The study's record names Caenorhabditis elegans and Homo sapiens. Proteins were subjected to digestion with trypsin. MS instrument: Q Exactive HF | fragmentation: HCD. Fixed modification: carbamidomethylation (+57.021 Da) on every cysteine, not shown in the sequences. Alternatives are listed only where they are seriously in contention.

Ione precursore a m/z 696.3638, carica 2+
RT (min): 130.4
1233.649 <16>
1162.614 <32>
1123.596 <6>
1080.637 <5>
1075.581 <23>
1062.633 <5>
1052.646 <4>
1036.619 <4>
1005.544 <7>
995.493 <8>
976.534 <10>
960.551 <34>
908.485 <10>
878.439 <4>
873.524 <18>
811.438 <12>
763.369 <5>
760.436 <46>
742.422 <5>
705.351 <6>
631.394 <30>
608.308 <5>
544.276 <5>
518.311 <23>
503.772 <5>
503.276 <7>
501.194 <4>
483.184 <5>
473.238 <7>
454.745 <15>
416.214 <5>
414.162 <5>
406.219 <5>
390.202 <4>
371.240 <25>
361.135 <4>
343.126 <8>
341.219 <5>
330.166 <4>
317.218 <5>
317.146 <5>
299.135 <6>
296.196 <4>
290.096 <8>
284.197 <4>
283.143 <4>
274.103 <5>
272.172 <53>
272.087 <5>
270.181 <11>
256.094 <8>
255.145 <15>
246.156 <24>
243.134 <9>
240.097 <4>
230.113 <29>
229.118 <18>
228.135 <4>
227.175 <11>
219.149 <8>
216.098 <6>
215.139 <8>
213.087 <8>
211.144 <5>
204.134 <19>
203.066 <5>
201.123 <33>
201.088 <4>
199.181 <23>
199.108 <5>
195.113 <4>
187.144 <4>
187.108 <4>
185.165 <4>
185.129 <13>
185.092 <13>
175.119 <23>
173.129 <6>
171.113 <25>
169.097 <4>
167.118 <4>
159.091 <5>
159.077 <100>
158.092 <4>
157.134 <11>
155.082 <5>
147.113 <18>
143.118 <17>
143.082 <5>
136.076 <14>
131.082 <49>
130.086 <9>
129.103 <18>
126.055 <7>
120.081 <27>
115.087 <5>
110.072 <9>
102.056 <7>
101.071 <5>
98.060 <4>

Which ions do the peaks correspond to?
175.12 (y1 +R), 272.17 (y2 +P), 371.24 (y3 +V), 518.31 (y4 +F), 631.39 (y5 +L), 760.44 (y6 +E), 873.52 (y7 +I), 960.55 (y8 +S), 1075.58 (y9 +D), 1162.61 (y10 +S), 1233.65 (y11 +A), 159.08 (b2 +SA), 230.11 (b3 +A), 317.15 (b4 +S), 158.09 (y1-NH3), 255.15 (y2-NH3), 742.42 (y6-H2O), 299.14 (b4-H2O), 414.16 (b5-H2O), 501.19 (b6-H2O), 131.08 (a2), 115.09 (int AA-CO), 143.08 (int AA), 173.13 (int SI-CO), 201.12 (int SI), 203.07 (int SD), 215.14 (int IE-CO), 243.13 (int IE), 256.09 (int ASD-H2O), 274.10 (int ASD), 330.17 (int SIE), 361.14 (int ASDS), 390.20 (int ELF), 102.06 (immonium E), 120.08 (immonium F)

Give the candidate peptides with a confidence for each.
SAASDSIELFVPR
P(correct): 0.99

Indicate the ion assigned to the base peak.
That peak, m/z 159.077, is b2: the first 2 residues (SA), charge 1+.

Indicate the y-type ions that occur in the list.
y1, y2, y3, y4, y5, y6, y7, y8, y9, y10 and y11.